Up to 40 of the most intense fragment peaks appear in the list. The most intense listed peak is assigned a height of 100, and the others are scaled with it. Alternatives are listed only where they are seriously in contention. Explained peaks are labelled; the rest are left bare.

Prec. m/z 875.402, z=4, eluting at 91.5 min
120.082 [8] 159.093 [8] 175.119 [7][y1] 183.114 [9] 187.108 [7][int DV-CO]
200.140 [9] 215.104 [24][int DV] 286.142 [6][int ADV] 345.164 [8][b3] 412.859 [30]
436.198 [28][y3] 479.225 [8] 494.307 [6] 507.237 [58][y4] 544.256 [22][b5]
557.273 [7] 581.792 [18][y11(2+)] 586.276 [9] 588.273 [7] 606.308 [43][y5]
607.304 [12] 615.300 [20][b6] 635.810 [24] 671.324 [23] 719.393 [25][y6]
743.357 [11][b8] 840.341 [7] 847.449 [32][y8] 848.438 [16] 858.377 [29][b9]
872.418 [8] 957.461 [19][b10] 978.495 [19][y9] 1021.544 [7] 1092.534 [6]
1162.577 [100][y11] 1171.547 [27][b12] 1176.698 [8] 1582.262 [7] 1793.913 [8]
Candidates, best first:
1) LAC[Carbamidomethyl]AQAGADVVDVAADSMSGMTSQPSMGALVAC[Carbamidomethyl]TR (highly likely)
Modifications: carbamidomethylation on C3 and carbamidomethylation on C33 | Molecular formula: C140H236N42O52S5 | Matched intensity: 69% | Observed mass: 3497.579 Da

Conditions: Taxonomy: Homo sapiens. Sample details: method: LC-MS/MS Q Exactive. Spectra were acquired by HCD fragmentation.